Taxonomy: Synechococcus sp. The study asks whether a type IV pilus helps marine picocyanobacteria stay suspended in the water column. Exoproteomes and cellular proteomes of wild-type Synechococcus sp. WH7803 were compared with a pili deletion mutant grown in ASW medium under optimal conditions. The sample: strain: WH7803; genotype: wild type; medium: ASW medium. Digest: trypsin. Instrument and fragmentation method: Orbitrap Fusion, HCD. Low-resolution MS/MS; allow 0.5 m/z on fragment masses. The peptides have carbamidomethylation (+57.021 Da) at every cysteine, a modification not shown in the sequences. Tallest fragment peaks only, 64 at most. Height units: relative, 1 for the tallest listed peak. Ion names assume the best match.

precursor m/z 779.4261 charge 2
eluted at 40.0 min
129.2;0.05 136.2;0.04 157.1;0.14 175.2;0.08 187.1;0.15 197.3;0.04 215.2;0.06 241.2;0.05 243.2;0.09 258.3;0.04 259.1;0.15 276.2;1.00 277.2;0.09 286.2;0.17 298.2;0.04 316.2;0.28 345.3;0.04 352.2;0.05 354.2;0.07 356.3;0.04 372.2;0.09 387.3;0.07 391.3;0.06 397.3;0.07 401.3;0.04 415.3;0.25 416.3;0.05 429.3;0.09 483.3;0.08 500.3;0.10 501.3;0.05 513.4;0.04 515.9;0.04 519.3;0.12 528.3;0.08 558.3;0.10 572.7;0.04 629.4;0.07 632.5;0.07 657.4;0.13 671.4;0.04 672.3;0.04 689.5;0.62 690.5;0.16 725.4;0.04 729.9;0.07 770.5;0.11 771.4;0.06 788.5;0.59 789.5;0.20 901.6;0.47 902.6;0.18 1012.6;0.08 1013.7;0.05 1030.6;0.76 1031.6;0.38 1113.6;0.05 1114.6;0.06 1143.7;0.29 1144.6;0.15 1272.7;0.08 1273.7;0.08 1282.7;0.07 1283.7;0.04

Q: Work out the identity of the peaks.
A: 129.2: a2, 157.1: b2, 175.2: y1, 259.1: y2-NH3, 276.2: y2, 286.2: b3, 387.3: a4, 391.3: y3, 397.3: b4-H2O, 415.3: b4, 416.3: b4 iso1, 500.3: a5, 515.9: y9²⁺, 519.3: y4, 528.3: b5, 629.4: a6, 632.5: y5, 657.4: b6, 671.4: y6-H2O, 672.3: y6-NH3, 689.5: y6, 690.5: y6 iso1, 729.9: y13²⁺, 788.5: y7, 789.5: y7 iso1, 901.6: y8, 902.6: y8 iso1, 1012.6: y9-H2O, 1030.6: y9, 1031.6: y9 iso1, 1143.7: y10, 1144.6: y10 iso1, 1272.7: y11, 1282.7: b12, 1283.7: b12 iso1

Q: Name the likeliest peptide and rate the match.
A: VGEEIEIVGIKDTR (prob. 99%)

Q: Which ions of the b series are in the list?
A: b2, b3, b4, b5, b6 and b12.

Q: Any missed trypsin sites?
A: Cleavage was missed after K11, for a total of 1.